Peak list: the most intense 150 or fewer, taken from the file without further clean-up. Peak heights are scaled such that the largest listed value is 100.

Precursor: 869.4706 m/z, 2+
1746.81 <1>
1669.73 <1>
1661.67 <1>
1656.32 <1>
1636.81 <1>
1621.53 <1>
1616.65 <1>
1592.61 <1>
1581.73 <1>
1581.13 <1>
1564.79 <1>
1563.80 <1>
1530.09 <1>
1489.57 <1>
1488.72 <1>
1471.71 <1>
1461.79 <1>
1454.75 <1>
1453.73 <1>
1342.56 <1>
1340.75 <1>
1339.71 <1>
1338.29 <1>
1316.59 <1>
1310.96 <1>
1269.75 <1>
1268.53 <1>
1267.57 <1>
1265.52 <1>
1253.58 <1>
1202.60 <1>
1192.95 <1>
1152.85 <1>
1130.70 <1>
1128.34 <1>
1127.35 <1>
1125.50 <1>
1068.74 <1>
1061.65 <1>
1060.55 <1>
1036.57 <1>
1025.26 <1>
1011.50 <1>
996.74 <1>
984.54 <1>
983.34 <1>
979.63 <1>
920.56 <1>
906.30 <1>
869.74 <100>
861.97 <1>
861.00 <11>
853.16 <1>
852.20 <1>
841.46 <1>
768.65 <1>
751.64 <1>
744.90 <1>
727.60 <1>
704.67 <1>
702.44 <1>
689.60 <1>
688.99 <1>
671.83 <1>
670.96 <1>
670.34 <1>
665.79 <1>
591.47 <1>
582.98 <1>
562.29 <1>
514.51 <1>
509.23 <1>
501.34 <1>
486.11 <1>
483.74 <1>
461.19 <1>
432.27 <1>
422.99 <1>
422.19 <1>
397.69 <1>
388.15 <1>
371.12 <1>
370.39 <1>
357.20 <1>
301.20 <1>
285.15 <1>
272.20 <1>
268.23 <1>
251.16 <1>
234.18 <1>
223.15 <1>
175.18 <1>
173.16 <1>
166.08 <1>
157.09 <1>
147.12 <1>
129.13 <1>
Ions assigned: 175.18: y1+, 268.23: b2-NH3+, 285.15: b2+, 702.44: y7+, 744.90: b14-H2O++, 1036.57: b9+, 1453.73: y14+, 1454.75: y14+ isotope, 1488.72: b14-H2O+, 1489.57: b14-H2O+ isotope
Candidate: QRHSVSIVESNLGVGR 90%
Modifications: none
Formula: C72H124N26O24
Calculated mass: 1736.9282 Da
Intensity explained: 3%
Bond coverage: 3 of 15
From protein: Rap guanine nucleotide exchange factor 2 (Rapgef2, Q8CHG7)
Position in protein: 1172-1187
Order not shown by the fragments: Q1-R2, H3-E9, S10-G15

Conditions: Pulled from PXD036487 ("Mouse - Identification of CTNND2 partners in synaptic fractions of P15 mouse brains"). Organism: Mus musculus. Experimental condition: strain: Swiss; material: brain synaptic membrane fraction; time: postnatal day 15. Digest: trypsin. Instrument: Orbitrap Fusion, HCD. Expect fragment mass errors of up to 0.5 m/z.